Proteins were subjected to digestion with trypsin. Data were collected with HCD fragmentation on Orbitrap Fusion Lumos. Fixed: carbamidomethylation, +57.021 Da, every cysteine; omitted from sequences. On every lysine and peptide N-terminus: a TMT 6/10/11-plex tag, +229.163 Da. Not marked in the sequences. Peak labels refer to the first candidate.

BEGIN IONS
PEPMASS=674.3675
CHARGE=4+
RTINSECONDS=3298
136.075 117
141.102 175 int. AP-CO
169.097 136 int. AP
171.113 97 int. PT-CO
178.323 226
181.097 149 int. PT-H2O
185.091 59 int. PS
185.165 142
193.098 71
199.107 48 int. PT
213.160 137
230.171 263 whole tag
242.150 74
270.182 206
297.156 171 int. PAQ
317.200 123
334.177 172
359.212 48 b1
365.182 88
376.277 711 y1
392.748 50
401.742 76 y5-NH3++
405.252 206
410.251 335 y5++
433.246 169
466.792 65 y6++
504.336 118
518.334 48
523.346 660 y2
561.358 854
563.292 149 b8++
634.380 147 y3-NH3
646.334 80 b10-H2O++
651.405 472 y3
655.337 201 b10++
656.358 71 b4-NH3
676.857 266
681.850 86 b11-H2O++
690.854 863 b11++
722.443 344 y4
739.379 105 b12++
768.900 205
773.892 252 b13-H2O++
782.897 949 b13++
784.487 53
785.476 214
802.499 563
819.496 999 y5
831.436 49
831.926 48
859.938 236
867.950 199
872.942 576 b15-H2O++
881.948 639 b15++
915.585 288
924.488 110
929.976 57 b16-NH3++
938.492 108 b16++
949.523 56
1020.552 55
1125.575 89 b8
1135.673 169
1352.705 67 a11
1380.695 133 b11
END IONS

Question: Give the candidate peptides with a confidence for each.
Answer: EASRPPEEPSAPSPTLPAQFK (confidence 99%)